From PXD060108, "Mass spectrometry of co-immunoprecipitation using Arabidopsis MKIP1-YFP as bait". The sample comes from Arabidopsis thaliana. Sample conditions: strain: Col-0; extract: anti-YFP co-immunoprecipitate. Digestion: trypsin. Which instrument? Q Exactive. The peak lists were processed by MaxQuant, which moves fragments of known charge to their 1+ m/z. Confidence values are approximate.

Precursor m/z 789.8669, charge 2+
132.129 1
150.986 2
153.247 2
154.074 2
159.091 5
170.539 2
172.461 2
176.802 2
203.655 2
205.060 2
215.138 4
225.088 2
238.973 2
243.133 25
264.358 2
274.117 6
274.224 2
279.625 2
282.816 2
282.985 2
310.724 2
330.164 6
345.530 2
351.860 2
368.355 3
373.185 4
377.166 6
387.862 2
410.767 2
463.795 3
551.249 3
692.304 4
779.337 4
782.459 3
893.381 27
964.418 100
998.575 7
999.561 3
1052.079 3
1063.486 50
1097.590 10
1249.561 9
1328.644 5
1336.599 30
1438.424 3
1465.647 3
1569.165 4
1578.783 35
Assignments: 159.091 [immonium W], 215.138 [a2], 243.133 [b2], 274.117 [int SW], 330.164 [b3], 373.185 [int SWV], 377.166 [y3], 692.304 [y6], 779.337 [y7], 893.381 [y8], 964.418 [y9], 1063.486 [y10], 1249.561 [y11], 1336.599 [y12], 1465.647 [y13]
Top candidate: IESWVANSDSIDDK
Assignment confidence: very high
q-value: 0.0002; Order not shown by the fragments: D9-I11, D12-K14